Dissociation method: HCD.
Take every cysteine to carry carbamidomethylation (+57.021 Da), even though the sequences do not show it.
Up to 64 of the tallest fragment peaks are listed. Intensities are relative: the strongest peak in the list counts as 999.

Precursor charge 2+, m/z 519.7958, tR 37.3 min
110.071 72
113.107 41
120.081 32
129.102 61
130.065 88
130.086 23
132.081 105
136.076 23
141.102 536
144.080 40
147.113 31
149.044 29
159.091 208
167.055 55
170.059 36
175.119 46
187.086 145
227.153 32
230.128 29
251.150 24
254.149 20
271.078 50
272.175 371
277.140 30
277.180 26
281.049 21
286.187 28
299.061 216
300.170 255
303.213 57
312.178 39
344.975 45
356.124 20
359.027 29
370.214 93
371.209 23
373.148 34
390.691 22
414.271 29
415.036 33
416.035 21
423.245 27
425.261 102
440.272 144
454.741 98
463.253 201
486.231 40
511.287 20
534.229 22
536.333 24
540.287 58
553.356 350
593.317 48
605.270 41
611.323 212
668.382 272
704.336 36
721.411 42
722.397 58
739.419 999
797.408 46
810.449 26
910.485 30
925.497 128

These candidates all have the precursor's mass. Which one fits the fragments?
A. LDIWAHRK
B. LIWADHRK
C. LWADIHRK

Answer: C (LWADIHRK). Counting the matched b and y ions gives 5 for A, 5 for B and 13 for C.

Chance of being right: 0.99
Ion assignments:
110.071,imm(H)
129.102,y1-H2O
130.086,y1-NH3
147.113,y1
159.091,imm(W)
251.150,int(IH)
272.175,a2
277.180,y4++
286.187,y2-NH3
300.170,b2
303.213,y2
370.214,y6++
371.209,b3
373.148,int(WAD)
423.245,y3-NH3
440.272,y3
454.741,y7-NH3++
463.253,y7++
486.231,b4
536.333,y4-NH3
553.356,y4
668.382,y5
721.411,y6-H2O
722.397,y6-NH3
739.419,y6
925.497,y7